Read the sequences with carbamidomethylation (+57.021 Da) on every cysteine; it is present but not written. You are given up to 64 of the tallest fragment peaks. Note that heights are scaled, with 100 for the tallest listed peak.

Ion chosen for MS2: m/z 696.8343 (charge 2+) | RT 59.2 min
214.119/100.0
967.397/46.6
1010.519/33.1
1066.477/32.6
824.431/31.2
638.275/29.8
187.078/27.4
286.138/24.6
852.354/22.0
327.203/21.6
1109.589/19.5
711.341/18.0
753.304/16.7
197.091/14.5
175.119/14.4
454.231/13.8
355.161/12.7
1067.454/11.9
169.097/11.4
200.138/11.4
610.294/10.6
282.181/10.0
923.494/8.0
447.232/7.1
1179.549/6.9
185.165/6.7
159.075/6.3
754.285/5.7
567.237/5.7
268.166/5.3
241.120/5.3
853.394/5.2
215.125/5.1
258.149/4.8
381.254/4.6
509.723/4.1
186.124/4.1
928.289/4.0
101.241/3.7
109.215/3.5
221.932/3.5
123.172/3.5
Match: VNIVDVDACMTR 0.99
Monoisotopic mass: 1391.6537 Da; Explained intensity: 45%; Backbone bonds with an ion: 7 of 11; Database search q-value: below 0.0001; Taxon: Streptococcus pneumoniae; Order taken from the database: V1-N2, D5-V6, C9-T11
Peak annotations:
y1	175.119
a2	186.124
b2-NH3	197.091
b2	214.119
internal VDA	286.138
b3	327.203
y4	567.237
y5	638.275
y6	753.304
y8	967.397
y10	1179.549

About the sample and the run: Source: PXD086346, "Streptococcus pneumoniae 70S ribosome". Sample from Streptococcus pneumoniae TIGR4. Sample conditions: strain: TIGR4; material: purified 70S ribosome; genotype: wild type; extract: in-gel trypsin digest, three gel slices. Protease: trypsin. Mass spectrometer used: Q Exactive HF.